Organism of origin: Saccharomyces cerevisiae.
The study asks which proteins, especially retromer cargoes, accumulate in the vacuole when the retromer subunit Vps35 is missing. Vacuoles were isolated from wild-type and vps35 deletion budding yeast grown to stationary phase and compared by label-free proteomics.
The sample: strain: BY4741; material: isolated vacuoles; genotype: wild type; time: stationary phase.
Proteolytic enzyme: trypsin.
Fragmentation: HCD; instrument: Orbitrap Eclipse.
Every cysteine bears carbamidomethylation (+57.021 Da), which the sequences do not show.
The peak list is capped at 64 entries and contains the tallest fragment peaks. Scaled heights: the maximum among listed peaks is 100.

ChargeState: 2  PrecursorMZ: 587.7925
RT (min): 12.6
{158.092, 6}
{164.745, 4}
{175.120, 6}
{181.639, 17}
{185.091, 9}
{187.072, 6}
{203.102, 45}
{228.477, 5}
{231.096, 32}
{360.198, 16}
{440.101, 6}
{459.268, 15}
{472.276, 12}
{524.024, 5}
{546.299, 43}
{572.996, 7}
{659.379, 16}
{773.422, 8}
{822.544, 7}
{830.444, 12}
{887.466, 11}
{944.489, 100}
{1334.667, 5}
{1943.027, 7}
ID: TEGGGNLSVGQR - 99%
Mods: none
Chemical formula: C46H79N17O19
Calculated monoisotopic mass: 1173.5738 Da
Mass error: -2.9 ppm
Matched intensity: 79%
Bonds covered: 9 of 11
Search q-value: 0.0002
Protein: Metal resistance protein YCF1 (YCF1, P39109)
Location: 1404-1415
Termini: one end was not made by the enzyme
Order not shown by the fragments: T1-E2, G10-Q11
Assignments:
  944.489 y10
  203.102 a2
  546.299 y5
  231.096 b2
  360.198 y3
  659.379 y6
  459.268 y4
  830.444 y8
  887.466 y9
  773.422 y7
  158.092 y1-NH3
  175.120 y1
  187.072 int. EG